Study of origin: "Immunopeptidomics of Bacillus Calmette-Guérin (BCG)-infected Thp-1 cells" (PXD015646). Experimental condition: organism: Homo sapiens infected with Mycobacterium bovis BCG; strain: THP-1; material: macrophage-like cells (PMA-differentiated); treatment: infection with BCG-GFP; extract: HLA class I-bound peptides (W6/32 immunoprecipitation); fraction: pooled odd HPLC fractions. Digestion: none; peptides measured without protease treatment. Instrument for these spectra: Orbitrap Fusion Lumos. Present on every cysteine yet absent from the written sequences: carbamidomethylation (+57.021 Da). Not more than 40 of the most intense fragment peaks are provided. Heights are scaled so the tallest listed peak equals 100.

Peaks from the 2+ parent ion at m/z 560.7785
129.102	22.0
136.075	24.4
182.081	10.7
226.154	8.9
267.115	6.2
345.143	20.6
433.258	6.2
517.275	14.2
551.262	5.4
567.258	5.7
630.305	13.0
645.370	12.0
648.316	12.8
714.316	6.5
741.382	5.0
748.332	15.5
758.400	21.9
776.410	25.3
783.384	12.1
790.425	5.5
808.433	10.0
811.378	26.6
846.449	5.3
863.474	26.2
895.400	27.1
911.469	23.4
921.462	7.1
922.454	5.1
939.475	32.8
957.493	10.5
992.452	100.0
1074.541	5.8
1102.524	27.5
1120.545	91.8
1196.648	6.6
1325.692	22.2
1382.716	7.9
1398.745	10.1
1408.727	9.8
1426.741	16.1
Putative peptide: KPFGSKMYY - 0.99
PTMs: none | Formula: C54H77N11O13S | Theoretical neutral mass: 1119.5423 Da | Precursor mass error: +0.1 ppm | Bonds covered: 7 of 8 | Precursor neutral mass: 1119.542 Da
Assigned peaks: {"y1": 182.081, "y2": 345.143, "y6": 748.332, "y7": 895.400, "y8": 992.452, "b2": 226.154, "b5": 517.275, "b6": 645.370, "b7": 776.410, "b8": 939.475, "b7-H2O": 758.400, "b8-H2O": 921.462, "b8-NH3": 922.454, "prec": 1120.545, "int. PFGSKM": 648.316, "imm. Y": 136.075}